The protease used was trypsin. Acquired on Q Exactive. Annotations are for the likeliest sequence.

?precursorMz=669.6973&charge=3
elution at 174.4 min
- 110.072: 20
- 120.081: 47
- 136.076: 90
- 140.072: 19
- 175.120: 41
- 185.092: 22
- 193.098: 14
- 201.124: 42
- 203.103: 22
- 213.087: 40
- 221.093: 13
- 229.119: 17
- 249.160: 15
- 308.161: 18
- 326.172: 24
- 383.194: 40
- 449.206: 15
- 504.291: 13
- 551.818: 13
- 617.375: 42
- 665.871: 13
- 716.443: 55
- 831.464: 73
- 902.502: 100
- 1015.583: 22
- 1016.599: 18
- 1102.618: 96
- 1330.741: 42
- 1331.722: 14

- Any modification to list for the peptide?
  The answer is no.

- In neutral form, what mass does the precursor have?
  The calculation (m/z − 1.00728) × 3 returns 2006.070 Da.

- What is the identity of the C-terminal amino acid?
  R, arginine.

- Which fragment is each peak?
  175.12  y1 +R
504.29  y4 +SNK
617.38  y5 +I
716.44  y6 +V
831.46  y7 +D
902.50  y8 +A
1015.58  y9 +L
1102.62  y10 +S
551.82  y10++
1330.74  y12 +DI
665.87  y12++
213.09  b2-H2O
326.17  b3-H2O
383.19  b4-H2O
203.10  a2
193.10  int(GY-CO)
201.12  int(IS)
221.09  int(GY)
229.12  int(ID)
449.21  int(GYID)
136.08  Imm-Y

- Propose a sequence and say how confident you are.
  ETLGYIDISLADVISNKR
Confidence in the match: very strong

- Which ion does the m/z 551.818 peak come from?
  The ion observed at m/z 551.818 is y10++. It represents the last 10 residues (SLADVISNKR), charge 2+.

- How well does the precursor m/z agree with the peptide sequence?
  With a calculated m/z of 669.6967, the error comes to +0.8 ppm.